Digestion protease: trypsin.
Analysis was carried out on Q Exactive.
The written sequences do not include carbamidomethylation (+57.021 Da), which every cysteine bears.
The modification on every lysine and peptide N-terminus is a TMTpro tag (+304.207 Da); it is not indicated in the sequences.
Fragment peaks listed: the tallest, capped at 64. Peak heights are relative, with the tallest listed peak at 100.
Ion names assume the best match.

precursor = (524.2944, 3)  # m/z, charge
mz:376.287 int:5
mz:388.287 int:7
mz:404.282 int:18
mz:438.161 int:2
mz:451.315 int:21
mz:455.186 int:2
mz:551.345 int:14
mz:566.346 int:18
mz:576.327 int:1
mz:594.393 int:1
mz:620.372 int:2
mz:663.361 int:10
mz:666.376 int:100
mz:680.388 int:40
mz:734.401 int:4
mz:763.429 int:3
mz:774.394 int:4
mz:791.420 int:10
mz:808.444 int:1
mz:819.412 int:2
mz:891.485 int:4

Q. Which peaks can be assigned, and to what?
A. y1 = 451.315 | y2 = 566.346 | y3 = 680.388 | y4 = 808.444 | b1 = 404.282 | b2 = 551.345 | b3 = 666.376 | b4 = 763.429 | b5 = 891.485 | y3-NH3 = 663.361 | y4-NH3 = 791.420 | a1 = 376.287 | internal DPQN = 455.186

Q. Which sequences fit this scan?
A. VFDPQNDK - 99%

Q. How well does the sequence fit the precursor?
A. The calculated m/z equals 524.2955; accordingly, the error equals -2.2 ppm.

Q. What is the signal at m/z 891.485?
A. The signal at m/z 891.485 is annotated b5: the first 5 residues (VFDPQ), charge 1+.

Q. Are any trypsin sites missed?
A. No, none.